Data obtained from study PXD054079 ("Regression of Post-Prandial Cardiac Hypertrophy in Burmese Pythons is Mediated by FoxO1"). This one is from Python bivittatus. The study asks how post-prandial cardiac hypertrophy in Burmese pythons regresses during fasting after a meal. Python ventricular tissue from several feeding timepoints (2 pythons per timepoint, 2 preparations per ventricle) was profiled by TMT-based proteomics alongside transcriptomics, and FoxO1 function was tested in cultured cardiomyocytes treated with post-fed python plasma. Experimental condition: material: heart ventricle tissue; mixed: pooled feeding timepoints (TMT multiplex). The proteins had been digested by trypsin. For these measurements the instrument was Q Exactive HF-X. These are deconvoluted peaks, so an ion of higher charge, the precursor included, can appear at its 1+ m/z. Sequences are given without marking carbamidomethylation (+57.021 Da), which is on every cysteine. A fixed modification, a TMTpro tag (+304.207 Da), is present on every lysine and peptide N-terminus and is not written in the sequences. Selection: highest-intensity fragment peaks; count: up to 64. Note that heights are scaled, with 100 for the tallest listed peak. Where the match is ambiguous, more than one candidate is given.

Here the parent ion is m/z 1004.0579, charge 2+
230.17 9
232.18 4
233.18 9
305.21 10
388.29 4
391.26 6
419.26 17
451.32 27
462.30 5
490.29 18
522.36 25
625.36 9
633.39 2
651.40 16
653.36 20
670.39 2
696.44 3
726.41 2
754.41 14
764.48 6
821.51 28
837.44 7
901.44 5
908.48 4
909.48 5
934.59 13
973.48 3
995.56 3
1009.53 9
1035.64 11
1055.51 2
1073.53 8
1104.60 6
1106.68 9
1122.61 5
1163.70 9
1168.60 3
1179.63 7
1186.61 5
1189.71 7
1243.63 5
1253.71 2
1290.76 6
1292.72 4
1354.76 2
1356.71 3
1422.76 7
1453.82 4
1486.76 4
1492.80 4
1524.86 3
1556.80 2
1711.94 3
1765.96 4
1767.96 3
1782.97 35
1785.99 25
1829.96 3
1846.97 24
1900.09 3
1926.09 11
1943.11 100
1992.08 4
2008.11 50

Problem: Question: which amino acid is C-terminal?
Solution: Lysine (K).

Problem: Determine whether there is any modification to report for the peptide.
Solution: Yes (oxidation on M5).

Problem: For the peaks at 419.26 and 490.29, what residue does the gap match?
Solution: Between the peaks lies a gap of 71.03, matching alanine (A), for which the residue mass is 71.04.

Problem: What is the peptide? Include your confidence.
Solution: NAYTM[Oxidation]ATLGLEAK
Posterior probability: 99%

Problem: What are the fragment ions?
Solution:
305.21 tag ion
391.26 a1
419.26 b1
451.32 y1
462.30 a2
490.29 b2
522.36 y2
625.36 a3
633.39 y3-H2O
651.40 y3
653.36 b3
726.41 a4
754.41 b4
764.48 y4
821.51 y5
837.44 b5-CH4SO
901.44 b5
908.48 b6-CH4SO
909.48 b6-CH4SO M+1
934.59 y6
1009.53 b7-CH4SO
1035.64 y7
1055.51 b7-H2O
1073.53 b7
1106.68 y8
1122.61 b8-CH4SO
1168.60 b8-H2O
1179.63 b9-CH4SO
1186.61 b8
1189.71 y9-CH4SO
1243.63 b9
1253.71 y9
1290.76 y10-CH4SO
1292.72 b10-CH4SO
1354.76 y10
1356.71 b10
1453.82 y11-CH4SO
1492.80 b12-CH4SO
1524.86 y12-CH4SO
1556.80 b12

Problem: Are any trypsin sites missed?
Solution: None.